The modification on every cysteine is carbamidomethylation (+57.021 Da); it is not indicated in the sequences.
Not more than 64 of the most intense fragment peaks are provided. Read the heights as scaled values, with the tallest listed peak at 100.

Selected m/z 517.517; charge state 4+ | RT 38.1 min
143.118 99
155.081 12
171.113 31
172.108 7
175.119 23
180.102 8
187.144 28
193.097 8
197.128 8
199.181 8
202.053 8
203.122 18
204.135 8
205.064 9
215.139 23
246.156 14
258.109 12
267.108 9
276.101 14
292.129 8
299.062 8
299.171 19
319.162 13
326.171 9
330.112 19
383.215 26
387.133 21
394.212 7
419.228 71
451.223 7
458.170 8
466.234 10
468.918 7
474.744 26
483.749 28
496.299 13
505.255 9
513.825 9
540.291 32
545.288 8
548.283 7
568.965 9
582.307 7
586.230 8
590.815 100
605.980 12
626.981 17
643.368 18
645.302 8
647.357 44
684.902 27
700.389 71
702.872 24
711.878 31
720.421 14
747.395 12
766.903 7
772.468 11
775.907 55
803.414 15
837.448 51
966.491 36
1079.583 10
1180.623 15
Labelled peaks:
* 590.82 = y10 2+
* 143.12 = a2
* 700.39 = y6
* 419.23 = y7 2+
* 775.91 = y14 2+
* 837.45 = y7
* 647.36 = y11 2+
* 966.49 = y8
* 540.29 = y9 2+
* 171.11 = b2
* 711.88 = y12 2+
* 483.75 = y8 2+
* 187.14 = int IT-CO
* 383.22 = y3
* 474.74 = y8-H2O 2+
* 702.87 = y12-H2O 2+
* 215.14 = int IT
* 175.12 = y1
* 299.17 = b3
* 643.37 = y5
* 1180.62 = y10
* 246.16 = y2
* 276.10 = int AM(ox)G
* 496.30 = y4
* 747.40 = y13 2+
* 258.11 = int GAE
* 1079.58 = y9
* 205.06 = int M(ox)G
* 267.11 = int EH
* 197.13 = int IT-H2O
* 645.30 = b7
* 394.21 = y10 3+
* 582.31 = y10-NH3 2+
* 766.90 = y14-H2O 2+
Matches:
- GLQAM(ox)GAEITIEHGFIHAR (prob. 99%)
Modified residues: oxidation on M5
Calculated monoisotopic mass: 2066.0367 Da
Matched intensity: 74%
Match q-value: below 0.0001
Protein: UDP-N-acetylglucosamine 1-carboxyvinyltransferase (murA, Q0K685)
Protein's organism: Cupriavidus necator
Precursor neutral mass: 2066.039 Da

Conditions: Organism(s): Cupriavidus necator H16. Recorded for this sample: strain: H16 (DSM 428); genome: GCA_000009285.2; material: whole cells; setting: chemostat steady state; medium: minimal medium, ammonium limitation (fructose carbon source); dilution rate: 0.25 per hour. Peptides were generated by digestion with trypsin. Note that the data were acquired on Q Exactive HF with HCD fragmentation.